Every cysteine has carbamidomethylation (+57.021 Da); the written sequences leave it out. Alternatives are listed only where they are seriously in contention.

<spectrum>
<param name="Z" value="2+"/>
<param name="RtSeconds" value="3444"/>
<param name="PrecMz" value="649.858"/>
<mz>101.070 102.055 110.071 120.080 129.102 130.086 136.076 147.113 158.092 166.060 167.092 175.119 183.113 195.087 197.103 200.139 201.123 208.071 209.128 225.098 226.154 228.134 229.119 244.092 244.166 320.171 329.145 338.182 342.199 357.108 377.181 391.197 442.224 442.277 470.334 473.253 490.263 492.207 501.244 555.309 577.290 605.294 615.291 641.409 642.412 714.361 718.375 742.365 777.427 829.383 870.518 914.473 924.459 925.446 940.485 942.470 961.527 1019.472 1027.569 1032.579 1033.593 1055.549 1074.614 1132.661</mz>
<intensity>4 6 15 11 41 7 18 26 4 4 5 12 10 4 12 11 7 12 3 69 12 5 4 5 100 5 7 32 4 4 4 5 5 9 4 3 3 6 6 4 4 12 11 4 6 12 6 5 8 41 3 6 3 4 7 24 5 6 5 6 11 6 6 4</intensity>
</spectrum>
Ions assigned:
| m/z | ion |
|---|---|
| 244.166 | y_2 |
| 225.098 | b_2 |
| 829.383 | b_7 |
| 129.102 | y_1-18 |
| 338.182 | b_3 |
| 147.113 | y_1 |
| 942.470 | b_8 |
| 136.076 | Y immonium |
| 110.071 | H immonium |
| 226.154 | y_2-18 |
| 714.361 | b_6 |
| 197.103 | a_2 |
| 615.291 | b_5 |
| 130.086 | y_1-17 |
| 329.145 | internal-NVD |
| 201.123 | internal-DL-28 |
| 492.207 | internal-YNVD |
| 1074.614 | y_9 |
| 501.244 | b_4 |
| 914.473 | a_8 |
| 1055.549 | b_9 |
| 961.527 | y_8 |
| 320.171 | b_3-18 |
| 391.197 | internal-LYN |
| 229.119 | internal-DL |
| 377.181 | internal-YNV |
| 925.446 | b_8-17 |
| 342.199 | internal-DLI |
| 470.334 | y_4 |
| 490.263 | internal-LYNV |
| 473.253 | a_4 |
| 924.459 | b_8-18 |
Candidates: {"SHLYNVDLIPK": "near certain, 99%"}
Molecular formula: C60H95N15O17; Bond coverage: 9 of 10; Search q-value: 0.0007; Residues whose order the peaks leave open: S1-H2

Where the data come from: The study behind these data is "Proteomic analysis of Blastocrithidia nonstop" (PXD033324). Proteins were subjected to digestion with trypsin. Instrument: LTQ Orbitrap Elite (fragmentation by HCD).